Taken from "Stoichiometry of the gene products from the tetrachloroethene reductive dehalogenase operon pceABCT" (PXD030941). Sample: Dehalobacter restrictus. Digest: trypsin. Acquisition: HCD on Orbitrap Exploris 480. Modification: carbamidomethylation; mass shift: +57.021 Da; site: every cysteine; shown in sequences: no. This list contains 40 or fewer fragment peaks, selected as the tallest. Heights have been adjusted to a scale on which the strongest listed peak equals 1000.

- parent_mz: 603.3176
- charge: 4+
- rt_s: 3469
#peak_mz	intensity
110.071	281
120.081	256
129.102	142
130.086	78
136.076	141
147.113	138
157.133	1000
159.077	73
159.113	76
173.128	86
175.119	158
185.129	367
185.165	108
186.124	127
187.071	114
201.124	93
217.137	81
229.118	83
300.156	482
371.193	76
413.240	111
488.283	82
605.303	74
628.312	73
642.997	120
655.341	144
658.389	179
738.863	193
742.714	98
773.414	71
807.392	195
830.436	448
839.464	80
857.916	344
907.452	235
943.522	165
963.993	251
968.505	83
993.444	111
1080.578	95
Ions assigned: y1 = 175.119 | y4 = 488.283 | y6 = 658.389 | y7 = 773.414 | y8 = 830.436 | y9 = 943.522 | y10 = 1080.578 | y14 2+ = 738.863 | y15 2+ = 807.392 | y16 2+ = 857.916 | y17 2+ = 907.452 | y17 3+ = 605.303 | y18 2+ = 963.993 | y18 3+ = 642.997 | y21 3+ = 742.714 | b2 = 185.129 | b3 = 300.156 | b4 = 371.193 | a2 = 157.133 | internal DA-CO = 159.077 | internal VT-CO = 173.128 | internal DA = 187.071 | internal VT = 201.124 | internal LD = 229.118 | internal LDAI = 413.240 | imm(H) = 110.071
Candidate: ALDAILVTHGHSDHLGDAVELAR
Assignment confidence: 99%
Lower-ranked matches: none close
Monoisotopic mass: 2409.2401 Da
Mass error: +0.5 ppm
Matched intensity: 77%
Cleavages seen: 15 of 22
Source protein: UPF0173 metal-dependent hydrolase GQ588_09280 (GQ588_09280, A0A857DJY8)
Protein positions: 41-63
Organism: Dehalobacter restrictus